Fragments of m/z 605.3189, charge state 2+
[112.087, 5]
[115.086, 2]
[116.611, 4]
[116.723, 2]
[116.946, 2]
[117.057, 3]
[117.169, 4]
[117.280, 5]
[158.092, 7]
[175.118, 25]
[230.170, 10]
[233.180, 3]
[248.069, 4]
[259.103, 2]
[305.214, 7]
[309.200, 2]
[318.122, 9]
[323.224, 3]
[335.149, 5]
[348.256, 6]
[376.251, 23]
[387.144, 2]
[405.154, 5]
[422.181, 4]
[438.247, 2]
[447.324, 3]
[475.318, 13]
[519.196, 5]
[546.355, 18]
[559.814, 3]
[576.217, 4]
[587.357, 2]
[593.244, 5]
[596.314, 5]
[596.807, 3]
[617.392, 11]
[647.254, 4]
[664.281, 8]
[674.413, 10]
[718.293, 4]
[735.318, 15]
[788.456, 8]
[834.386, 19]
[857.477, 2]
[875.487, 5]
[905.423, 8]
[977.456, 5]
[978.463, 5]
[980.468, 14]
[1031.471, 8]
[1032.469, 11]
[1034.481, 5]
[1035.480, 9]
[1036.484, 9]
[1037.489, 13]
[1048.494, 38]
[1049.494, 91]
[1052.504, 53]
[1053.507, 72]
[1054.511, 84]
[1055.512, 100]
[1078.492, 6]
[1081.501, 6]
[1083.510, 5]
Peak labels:
- y1 +R, 175.118
- y2 +C[+57.0215], 335.149
- y3 +S, 422.181
- y5 +GN, 593.244
- y6 +A, 664.281
- y7 +A, 735.318
- y8 +V, 834.386
- b1 +[+304.2071]-A, 376.251
- b2 +V, 475.318
- b3 +A, 546.355
- b4 +A, 617.392
- b5 +G, 674.413
- b6 +N, 788.456
- b7 +S, 875.487
- y1-NH3, 158.092
- y2-NH3, 318.122
- y3-NH3, 405.154
- y4-NH3, 519.196
- y5-NH3, 576.217
- y6-NH3, 647.254
- y7-NH3, 718.293
- b7-H2O, 857.477
- a1, 348.256
- a2, 447.324
- prec-H2O++, 596.314
- prec-NH3++, 596.807
- int(GNS), 259.103
- imm R-NH3, 112.087
- whole tag, 305.214
Interpretation: [+304.2071]-AVAAGNSC[+57.0215]R
Estimated probability: 99%
Also possible: none found
PTMs: a TMTpro tag on the N-terminus and carbamidomethylation on C8
Formula: C42[13C]7H85N15[15N]2O16S
Bond coverage: 8 of 8
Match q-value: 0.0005
Stretches of unproven order: none

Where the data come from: The analysed material came from Homo sapiens. Proteolysis: trypsin. Precursors were fragmented using HCD; instrument: Orbitrap Exploris 480.